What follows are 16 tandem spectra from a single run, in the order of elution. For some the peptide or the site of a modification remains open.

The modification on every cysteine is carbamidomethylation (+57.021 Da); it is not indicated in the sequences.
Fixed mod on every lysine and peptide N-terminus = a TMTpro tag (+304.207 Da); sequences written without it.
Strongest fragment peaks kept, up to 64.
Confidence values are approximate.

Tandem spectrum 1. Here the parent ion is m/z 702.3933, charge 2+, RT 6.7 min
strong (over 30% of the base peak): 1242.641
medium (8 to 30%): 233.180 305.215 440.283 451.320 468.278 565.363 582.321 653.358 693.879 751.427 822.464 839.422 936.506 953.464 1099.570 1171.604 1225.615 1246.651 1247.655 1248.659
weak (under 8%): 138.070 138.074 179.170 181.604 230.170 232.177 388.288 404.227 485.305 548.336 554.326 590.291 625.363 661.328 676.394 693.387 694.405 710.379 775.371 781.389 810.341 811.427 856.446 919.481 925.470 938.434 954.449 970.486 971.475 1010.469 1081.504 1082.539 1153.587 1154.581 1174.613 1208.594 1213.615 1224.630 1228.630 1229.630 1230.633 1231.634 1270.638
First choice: YNAGENK
Est. probability: 0.99
Runners-up: nothing close
PTMs: only the fixed ones
Theoretical neutral mass: 1402.7702 Da
Matched intensity: 41%
Bond coverage: 6 of 6
Taxon: Mus musculus
Ion assignments:
b1	468.278
y4	751.427
y6	936.506
b2	582.321
y2	565.363
cleaved tag	305.215
b5	839.422
y5	822.464
b3	653.358
y1	451.320
a1	440.283
b6	953.464
precursor-NH3++	693.879
b4	710.379
a3	625.363
y3	694.405
a5	811.427
y6-NH3	919.481
precursor-H2O++	693.387
a2	554.326
a6	925.470
y2-NH3	548.336
y3-H2O	676.394

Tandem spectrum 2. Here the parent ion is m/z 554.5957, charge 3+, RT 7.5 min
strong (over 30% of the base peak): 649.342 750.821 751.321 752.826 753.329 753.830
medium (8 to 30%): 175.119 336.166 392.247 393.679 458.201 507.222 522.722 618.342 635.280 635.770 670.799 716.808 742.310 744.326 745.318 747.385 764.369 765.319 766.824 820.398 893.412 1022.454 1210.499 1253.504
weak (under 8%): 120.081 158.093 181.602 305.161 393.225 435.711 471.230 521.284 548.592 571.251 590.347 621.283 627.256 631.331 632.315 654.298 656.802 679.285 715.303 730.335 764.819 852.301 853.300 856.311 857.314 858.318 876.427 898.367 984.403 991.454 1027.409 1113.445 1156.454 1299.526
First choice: no peptide assigned

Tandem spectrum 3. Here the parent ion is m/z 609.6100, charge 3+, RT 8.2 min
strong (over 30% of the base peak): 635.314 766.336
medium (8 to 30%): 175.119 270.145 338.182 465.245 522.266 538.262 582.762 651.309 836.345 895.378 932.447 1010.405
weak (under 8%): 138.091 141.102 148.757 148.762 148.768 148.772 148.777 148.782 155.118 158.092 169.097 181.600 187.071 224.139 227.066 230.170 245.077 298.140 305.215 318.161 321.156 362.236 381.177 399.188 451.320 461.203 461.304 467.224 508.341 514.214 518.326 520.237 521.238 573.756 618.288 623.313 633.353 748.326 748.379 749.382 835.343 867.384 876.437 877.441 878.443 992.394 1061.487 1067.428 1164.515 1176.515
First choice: CGEDEDT(-h2o)VPAEYR
Est. probability: 0.85
Runners-up: CGEDED(-h2o)TVPAEYR (0.05)
PTMs: dehydration on T7
Theoretical neutral mass: 1825.8113 Da
Matched intensity: 69%
Bond coverage: 11 of 12
Taxon: Mus musculus
Ion assignments, taking the likeliest candidate:
y5	635.314
b4	766.336
y2	338.182
b5	895.378
b1	465.245
b3	651.309
y8	932.447
y4	538.262
b2	522.266
y1	175.119
b6	1010.405
y5++	318.161
y5-NH3	618.288
int DT(-h2o)V	298.140
cleaved tag	305.215
a5	867.384
y3	467.224
a3	623.313
y2-NH3	321.156
y10	1176.515
y9	1061.487
int ED	245.077
y1-NH3	158.092
int GE	187.071
int PA	169.097
b6-H2O	992.394
b4-H2O	748.326
y4-NH3	521.238
int ED-H2O	227.066
int PAEY	461.203
int PA-CO	141.102

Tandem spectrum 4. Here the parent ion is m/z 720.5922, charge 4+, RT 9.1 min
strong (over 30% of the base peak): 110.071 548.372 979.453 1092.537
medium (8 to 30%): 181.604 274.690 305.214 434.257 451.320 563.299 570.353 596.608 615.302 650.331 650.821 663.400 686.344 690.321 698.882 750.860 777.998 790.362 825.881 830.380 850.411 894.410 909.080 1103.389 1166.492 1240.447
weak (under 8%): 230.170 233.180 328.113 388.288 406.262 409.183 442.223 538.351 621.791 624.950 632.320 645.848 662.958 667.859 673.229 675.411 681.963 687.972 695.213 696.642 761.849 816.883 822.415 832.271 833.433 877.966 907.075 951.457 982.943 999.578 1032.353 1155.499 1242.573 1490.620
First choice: EESAEELHAAEHPDDTEDPK with a sodium ion in place of a proton (+21.982 Da); the site is not settled
Est. probability: 0.90
Runners-up: nothing close
Ion assignments:
y2	548.372
b6	979.453
b7	1092.537
Imm-H	110.071
b5	850.411
y1	451.320
y12++	825.881
b8++	615.302
y11++	790.362
b3	650.331
y2++	274.690
b9++	650.821
b18+++	777.998
y3	663.400
cleaved tag	305.214
b10++	686.344
b1	434.257
b11++	750.860
y9++	690.321
y13++	894.410
b18++	1166.492
y13+++	596.608
b2	563.299
y8++	621.791
a1	406.262
y12-H2O++	816.883
a6	951.457
b15+++	662.958
int PDD(na)TED	695.213
int HAAE	409.183
b3-H2O	632.320
b16+++	696.642
a5	822.415
y8	1242.573

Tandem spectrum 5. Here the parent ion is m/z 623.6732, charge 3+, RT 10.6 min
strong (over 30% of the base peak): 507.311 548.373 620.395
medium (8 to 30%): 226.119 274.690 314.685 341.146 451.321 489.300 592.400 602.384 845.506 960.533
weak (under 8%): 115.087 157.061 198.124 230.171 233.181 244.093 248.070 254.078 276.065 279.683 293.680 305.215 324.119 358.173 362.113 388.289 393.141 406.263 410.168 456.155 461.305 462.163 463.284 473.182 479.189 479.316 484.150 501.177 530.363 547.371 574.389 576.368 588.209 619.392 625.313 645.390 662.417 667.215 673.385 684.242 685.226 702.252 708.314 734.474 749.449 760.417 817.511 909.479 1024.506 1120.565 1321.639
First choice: TTLPQDCSNPK
Est. probability: 0.99
Runners-up: nothing close
PTMs: only the fixed ones
Theoretical neutral mass: 1867.9959 Da
Matched intensity: 84%
Bond coverage: 9 of 10
Ion assignments:
b3	620.395
y2	548.373
b2	507.311
int PQD	341.146
y1	451.321
a3	592.400
y2++	274.690
b3-H2O	602.384
b6	960.533
int PQ	226.119
b2-H2O	489.300
b5	845.506
b1	406.263
y4	749.449
y3	662.417
cleaved tag	305.215
int PQDC	501.177
y6	1024.506
int PQDCSN	702.252
int DC	276.065
a2	479.316
int PQ-CO	198.124
a5	817.511
y5	909.479
y3-NH3	645.390
int QD	244.093
int CS	248.070
b9	1321.639
y8++	625.313
b7	1120.565
int PQDCS	588.209
y2-H2O	530.363
int CSN	362.113

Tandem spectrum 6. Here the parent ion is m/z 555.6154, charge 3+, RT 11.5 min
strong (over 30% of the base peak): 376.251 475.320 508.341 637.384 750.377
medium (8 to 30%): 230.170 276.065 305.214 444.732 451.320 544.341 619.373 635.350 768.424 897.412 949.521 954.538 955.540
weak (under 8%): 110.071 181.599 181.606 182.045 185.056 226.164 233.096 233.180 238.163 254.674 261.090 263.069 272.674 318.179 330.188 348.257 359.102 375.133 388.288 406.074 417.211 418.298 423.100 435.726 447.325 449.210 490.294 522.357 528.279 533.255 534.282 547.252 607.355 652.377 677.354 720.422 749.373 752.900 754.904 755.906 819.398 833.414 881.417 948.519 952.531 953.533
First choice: AVCDM(ox)MEGK
Est. probability: 0.99
Runners-up: nothing close
PTMs: oxidation on M5
Theoretical neutral mass: 1663.8229 Da
Matched intensity: 74%
Bond coverage: 8 of 8
Taxon: Mus musculus
Ion assignments:
b4	750.377
y2	508.341
b2	475.320
y3	637.384
b1	376.251
y1	451.320
b5	897.412
b3	635.350
y4	768.424
y3-H2O	619.373
int CD	276.065
cleaved tag	305.214
int CDM(ox)	423.100
int DM(ox)	263.069
precursor-CH4SO+++	534.282
b5-CH4SO	833.414
a3	607.355
y2++	254.674
a2	447.325
a1	348.257
int VCD	375.133
int ME	261.090
y1++	226.164
int ME-CO	233.096

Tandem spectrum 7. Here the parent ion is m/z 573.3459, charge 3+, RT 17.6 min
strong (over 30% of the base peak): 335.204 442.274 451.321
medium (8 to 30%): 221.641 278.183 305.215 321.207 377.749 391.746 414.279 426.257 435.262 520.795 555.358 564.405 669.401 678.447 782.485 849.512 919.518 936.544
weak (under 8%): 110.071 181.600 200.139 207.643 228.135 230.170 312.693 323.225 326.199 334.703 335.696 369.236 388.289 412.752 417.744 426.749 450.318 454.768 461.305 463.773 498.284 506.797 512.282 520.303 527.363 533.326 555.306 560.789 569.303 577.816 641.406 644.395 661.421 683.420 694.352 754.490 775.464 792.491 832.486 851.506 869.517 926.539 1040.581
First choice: HLNLSGNNLK
Est. probability: 0.99
Runners-up: nothing close
PTMs: only the fixed ones
Theoretical neutral mass: 1717.0132 Da
Matched intensity: 82%
Bond coverage: 9 of 9
Taxon: Mus musculus
Ion assignments:
b3++	335.204
y1	451.321
b1	442.274
b3	669.401
y2	564.405
b2	555.358
b4++	391.746
y3	678.447
b2++	278.183
y5	849.512
b5-H2O++	426.257
a1	414.279
b1++	221.641
cleaved tag	305.215
y6	936.544
b4	782.485
b7++	520.795
y6-NH3	919.518
b5++	435.262
y5-NH3	832.486
b8-NH3++	569.303
b5-NH3++	426.749
int LN	228.135
b6++	463.773
int LN-CO	200.139
Imm-H	110.071
b8++	577.816
b6-H2O++	454.768
y3-NH3	661.421
y4	792.491
a4	754.490
b5	869.517
a2	527.363
b3-H2O++	326.199
a3	641.406
b6	926.539
b5-H2O	851.506
y4-NH3	775.464
b7-NH3++	512.282
b7	1040.581

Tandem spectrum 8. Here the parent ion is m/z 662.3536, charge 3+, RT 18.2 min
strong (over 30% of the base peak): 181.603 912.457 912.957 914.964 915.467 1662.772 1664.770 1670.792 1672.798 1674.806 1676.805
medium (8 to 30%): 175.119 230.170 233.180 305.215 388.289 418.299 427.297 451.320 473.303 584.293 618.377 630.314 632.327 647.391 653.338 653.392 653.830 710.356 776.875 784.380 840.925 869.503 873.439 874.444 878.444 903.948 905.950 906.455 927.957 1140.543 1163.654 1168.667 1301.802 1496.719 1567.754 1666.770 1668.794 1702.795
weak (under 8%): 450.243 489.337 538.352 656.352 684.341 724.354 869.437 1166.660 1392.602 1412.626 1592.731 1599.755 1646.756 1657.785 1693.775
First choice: LAEQVSSYNESK + a sodium ion in place of a proton (+21.982 Da) (site open)
Est. probability: 0.40
Runners-up: another sequence or form (0.60)
Ion assignments:
cleaved tag	305.215
y1	451.320
b1	418.299
y11++	784.380
b3	618.377
y7	1140.543
y11	1567.754
y10	1496.719
precursor-H2O+++	656.352
y2	538.352
y9++	684.341
b2	489.337

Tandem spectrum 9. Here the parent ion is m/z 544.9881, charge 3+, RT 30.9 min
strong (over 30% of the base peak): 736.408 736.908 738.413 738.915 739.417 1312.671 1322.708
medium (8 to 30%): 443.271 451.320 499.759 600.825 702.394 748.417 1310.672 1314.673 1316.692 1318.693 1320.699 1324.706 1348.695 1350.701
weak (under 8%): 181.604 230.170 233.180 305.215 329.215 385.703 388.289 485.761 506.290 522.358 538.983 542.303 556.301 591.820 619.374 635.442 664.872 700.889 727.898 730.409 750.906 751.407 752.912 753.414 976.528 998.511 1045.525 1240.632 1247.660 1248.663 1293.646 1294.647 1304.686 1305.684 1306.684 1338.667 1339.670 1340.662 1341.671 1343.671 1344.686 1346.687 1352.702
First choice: SNLEVEIAK, carrying a sodium ion in place of a proton (+21.982 Da) at an undetermined site
Est. probability: 0.40
Runners-up: another sequence or form (0.60)
Ion assignments:
y5++	443.271
b4	748.417
y1	451.320
y3	635.442
b4-H2O	730.409
cleaved tag	305.215
y2	522.358
b3	619.374
b2	506.290
b6	998.511
precursor-H2O+++	538.983

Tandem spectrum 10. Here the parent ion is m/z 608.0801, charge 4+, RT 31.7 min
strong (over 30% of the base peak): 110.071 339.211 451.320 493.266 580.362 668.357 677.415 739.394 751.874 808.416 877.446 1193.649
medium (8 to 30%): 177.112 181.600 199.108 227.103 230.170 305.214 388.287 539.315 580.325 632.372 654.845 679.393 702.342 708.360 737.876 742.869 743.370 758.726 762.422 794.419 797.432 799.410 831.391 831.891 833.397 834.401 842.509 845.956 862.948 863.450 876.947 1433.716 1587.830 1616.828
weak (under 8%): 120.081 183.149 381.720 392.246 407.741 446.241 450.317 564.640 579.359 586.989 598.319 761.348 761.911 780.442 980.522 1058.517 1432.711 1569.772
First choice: unassigned

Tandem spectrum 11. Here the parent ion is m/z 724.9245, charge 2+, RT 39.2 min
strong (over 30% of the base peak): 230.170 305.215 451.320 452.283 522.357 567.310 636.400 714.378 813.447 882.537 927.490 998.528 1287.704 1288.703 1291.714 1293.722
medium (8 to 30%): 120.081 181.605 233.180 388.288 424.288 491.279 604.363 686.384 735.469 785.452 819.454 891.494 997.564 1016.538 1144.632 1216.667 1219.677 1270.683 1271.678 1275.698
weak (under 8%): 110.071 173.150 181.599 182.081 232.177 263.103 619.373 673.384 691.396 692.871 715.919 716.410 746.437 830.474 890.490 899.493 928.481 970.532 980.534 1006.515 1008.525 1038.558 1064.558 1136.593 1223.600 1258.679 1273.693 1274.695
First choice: FDFVNAK
Est. probability: 0.99
Runners-up: nothing close
PTMs: only the fixed ones
Theoretical neutral mass: 1447.8320 Da
Matched intensity: 58%
Bond coverage: 6 of 6
Taxon: Mus musculus
Ion assignments:
b2	567.310
y3	636.400
b3	714.378
b4	813.447
b5	927.490
y1	451.320
y2	522.357
y5	882.537
b6	998.528
b1	452.283
cleaved tag	305.215
y4	735.469
y6	997.564
a3	686.384
a1	424.288
a4	785.452
Imm-F	120.081
a6	970.532
precursor-H2O++	715.919
y3-NH3	619.373
precursor-NH3++	716.410
a5	899.493
int DF	263.103

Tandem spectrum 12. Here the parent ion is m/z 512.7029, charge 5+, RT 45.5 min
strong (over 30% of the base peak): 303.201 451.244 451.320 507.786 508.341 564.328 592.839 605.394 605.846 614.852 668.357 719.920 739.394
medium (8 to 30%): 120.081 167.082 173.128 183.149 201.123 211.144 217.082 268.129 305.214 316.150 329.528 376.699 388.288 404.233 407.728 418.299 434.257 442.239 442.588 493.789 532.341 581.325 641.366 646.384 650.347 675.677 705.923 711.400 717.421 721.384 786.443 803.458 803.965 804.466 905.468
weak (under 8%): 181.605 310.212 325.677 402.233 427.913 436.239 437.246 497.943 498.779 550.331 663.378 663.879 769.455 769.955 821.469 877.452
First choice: RESHSILTPLVSLDTPGK isolated at M+1
Est. probability: 0.99
Runners-up: nothing close
PTMs: only the fixed ones
Theoretical neutral mass: 2557.4725 Da
Matched intensity: 62%
Bond coverage: 12 of 17
Taxon: Mus musculus
Ion assignments:
y2	508.341
y3++	303.201
y3	605.394
b8++	614.852
b8-H2O++	605.846
b10++	719.920
b6++	507.786
b5++	451.244
b7++	564.328
y1	451.320
int PL	211.144
int SI-CO	173.128
int PL-CO	183.149
cleaved tag	305.214
b10-NH3++	711.400
b12-H2O++ isotope	804.466
b9+++	442.588
b5-H2O++	442.239
b12-H2O++	803.965
int SI	201.123
b4++	407.728
int SLD	316.150
y5-H2O	803.458
int ES	217.082
b9++ isotope	663.879
b9++	663.378
b11++ isotope	769.955
b11++	769.455
y5	821.469
int PLV	310.212
y5-H2O++	402.233
b6-H2O++	498.779

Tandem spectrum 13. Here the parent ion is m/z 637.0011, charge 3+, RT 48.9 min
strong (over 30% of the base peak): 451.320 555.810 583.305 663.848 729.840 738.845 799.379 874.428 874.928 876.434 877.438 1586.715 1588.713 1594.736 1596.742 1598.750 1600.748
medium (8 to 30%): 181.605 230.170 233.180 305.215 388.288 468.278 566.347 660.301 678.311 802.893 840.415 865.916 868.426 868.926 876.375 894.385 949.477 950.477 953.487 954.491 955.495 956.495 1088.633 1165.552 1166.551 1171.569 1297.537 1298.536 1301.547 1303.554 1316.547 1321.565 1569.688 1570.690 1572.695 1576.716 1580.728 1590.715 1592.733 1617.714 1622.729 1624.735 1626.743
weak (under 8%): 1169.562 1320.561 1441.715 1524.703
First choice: unidentified

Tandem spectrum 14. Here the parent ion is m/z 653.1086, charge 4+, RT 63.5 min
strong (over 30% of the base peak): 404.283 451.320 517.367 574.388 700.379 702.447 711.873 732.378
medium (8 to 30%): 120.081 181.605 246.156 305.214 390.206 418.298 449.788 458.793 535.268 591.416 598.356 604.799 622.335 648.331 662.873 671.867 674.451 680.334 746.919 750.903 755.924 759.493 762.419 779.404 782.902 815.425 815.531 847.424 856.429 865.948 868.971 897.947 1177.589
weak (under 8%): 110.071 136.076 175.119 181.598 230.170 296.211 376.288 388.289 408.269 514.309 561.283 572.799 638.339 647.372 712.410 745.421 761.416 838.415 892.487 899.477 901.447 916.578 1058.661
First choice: VLGQLTETGVVSPEQFM(ox)K plus a sodium ion in place of a proton (+21.982 Da), site not determined
Est. probability: 0.90
Runners-up: nothing close
Taxon: Mus musculus
Ion assignments:
b4	702.447
b2	517.367
b1	404.283
y1	451.320
y10++	732.378
b3	574.388
y10-CH4SO++	700.379
y11-CH4SO++	750.903
b5	815.531
y11++	782.902
y12++	847.424
y7++	604.799
y13-CH4SO++	865.948
y12-CH4SO++	815.425
Imm-F	120.081
a4	674.451
y2	598.356
cleaved tag	305.214
y13++	897.947
a1	376.288
y7-CH4SO++	572.799
y6++	561.283
y12-H2O++	838.415
b6	916.578
y3	745.421

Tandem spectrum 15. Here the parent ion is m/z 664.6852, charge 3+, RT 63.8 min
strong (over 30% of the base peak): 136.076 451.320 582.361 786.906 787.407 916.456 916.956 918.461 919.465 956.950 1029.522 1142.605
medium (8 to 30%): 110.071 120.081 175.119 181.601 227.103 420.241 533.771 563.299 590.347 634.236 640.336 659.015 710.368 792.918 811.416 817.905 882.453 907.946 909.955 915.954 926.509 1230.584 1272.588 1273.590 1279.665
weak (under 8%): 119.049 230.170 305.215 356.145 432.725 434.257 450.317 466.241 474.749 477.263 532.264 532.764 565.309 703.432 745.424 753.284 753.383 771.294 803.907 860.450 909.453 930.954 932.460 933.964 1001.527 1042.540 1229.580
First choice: DGLLPEDTFIVGYAR with a sodium ion in place of a proton (+21.982 Da); the site is not settled
Est. probability: 0.90
Runners-up: nothing close
Taxon: Mus musculus
Ion assignments:
Imm-Y	136.076
y14++	786.906
y8	926.509
Imm-F	120.081
y1	175.119
b3	590.347
y11-NH3 isotope	1273.590
b1	420.241
precursor-NH3+++	659.015
y11-NH3	1272.588
b4	703.432
cleaved tag	305.215
y4	466.241
y9++ isotope	532.764
y9++	532.264
y5	565.309
b2	477.263

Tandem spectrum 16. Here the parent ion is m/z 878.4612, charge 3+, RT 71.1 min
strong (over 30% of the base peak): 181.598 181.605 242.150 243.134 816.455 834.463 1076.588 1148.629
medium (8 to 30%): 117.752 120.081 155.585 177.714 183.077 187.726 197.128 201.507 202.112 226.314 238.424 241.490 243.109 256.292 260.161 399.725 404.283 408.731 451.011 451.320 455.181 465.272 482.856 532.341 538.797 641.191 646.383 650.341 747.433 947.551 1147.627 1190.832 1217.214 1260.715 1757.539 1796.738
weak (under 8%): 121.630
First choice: VQNTSLEAIVQNASSDNQGIQL
Est. probability: 0.90
Runners-up: nothing close
PTMs: only the fixed ones
Theoretical neutral mass: 2632.3629 Da
Matched intensity: 40%
Bond coverage: 10 of 21
Taxon: Mus musculus
Ion assignments:
y2-H2O	242.150
b5	834.463
b7	1076.588
b5-H2O	816.455
y2-NH3	243.134
b1	404.283
b4	747.433
b8	1147.627
b9	1260.715
b3	646.383
b2	532.341
b6	947.551
y2	260.161

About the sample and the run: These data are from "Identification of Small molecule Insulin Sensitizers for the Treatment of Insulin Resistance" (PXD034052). Taxonomy: Mus musculus. The study develops a luminescence-based high-throughput assay for GLUT4 translocation and identifies a small-molecule insulin sensitizer that acts through Unc119 proteins, independently of PPAR. Proteomics samples were TMTpro 16-plex labelled, pooled and fractionated, so each run holds a mix of conditions. Digestion protease: trypsin. Data were collected with HCD fragmentation on Orbitrap Eclipse.